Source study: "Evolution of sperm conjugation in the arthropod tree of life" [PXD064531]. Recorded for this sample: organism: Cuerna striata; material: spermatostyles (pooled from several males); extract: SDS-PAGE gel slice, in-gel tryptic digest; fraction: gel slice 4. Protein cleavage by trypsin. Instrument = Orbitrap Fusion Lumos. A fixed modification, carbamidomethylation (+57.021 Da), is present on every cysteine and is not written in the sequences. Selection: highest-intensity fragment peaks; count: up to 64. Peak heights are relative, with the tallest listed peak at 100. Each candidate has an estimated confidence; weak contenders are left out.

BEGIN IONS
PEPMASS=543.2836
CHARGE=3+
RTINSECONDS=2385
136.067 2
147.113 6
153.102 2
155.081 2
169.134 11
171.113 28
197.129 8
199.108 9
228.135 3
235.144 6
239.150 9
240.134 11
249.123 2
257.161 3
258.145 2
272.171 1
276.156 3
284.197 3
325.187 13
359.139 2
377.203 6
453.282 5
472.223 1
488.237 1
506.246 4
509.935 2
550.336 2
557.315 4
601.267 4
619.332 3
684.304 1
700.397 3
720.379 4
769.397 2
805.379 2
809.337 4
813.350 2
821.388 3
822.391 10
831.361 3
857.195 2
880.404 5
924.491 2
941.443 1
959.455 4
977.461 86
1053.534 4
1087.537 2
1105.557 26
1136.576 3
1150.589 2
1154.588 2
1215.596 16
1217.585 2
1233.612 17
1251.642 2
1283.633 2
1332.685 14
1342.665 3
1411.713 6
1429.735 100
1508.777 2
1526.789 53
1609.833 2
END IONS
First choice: TPPVQKPCTLETEK
How sure: 0.99
Formula: C70H118N18O24S; Calculated monoisotopic mass: 1626.8287 Da; Mass error: +0.2 ppm; Matched intensity: 82%; Bonds covered: 13 of 13; Protein: Uncharacterized protein (g.13461, A0A1B6FSX0); Neutral mass: 1626.829 Da
Interpreted peaks: 147.113 -> y1 | 169.134 -> int PV-CO | 171.113 -> a2 | 197.129 -> int PV | 199.108 -> b2 | 228.135 -> int VQ | 257.161 -> int QK | 258.145 -> y2-H2O | 276.156 -> y2 | 325.187 -> int PVQ | 359.139 -> int PCT | 377.203 -> y3 | 453.282 -> int PVQK | 472.223 -> int PCTL | 488.237 -> y4-H2O | 506.246 -> y4 | 550.336 -> int PPVQK | 601.267 -> int PCTLE | 619.332 -> y5 | 720.379 -> y6 | 880.404 -> y7 | 959.455 -> y8-H2O | 977.461 -> y8 | 1087.537 -> y9-H2O | 1105.557 -> y9 | 1215.596 -> y10-H2O | 1233.612 -> y10 | 1251.642 -> b11 | 1332.685 -> y11 | 1411.713 -> y12-H2O | 1429.735 -> y12 | 1508.777 -> y13-H2O | 1526.789 -> y13